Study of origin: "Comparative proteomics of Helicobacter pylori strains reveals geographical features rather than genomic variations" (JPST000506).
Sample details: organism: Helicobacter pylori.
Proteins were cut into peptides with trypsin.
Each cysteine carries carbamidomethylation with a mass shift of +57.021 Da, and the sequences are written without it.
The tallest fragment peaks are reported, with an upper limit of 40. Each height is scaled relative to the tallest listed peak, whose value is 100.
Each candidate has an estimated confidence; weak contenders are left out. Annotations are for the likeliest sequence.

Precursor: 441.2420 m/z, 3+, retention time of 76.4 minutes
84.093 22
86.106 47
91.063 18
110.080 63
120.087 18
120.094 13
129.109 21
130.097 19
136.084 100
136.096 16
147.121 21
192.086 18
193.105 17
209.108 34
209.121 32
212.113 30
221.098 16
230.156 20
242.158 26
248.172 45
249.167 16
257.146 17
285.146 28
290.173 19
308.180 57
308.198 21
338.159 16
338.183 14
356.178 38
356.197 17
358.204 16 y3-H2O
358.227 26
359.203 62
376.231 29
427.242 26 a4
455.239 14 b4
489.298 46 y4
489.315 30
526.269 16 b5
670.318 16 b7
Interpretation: VAHFASGYLQTK [good]
Chemical formula: C61H92N16O17; Mass error: +16.3 ppm; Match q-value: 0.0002; From protein: Non-peptidase homolog YmxG (ymxG, O25371); Species: Helicobacter pylori; Measured neutral mass: 1320.704 Da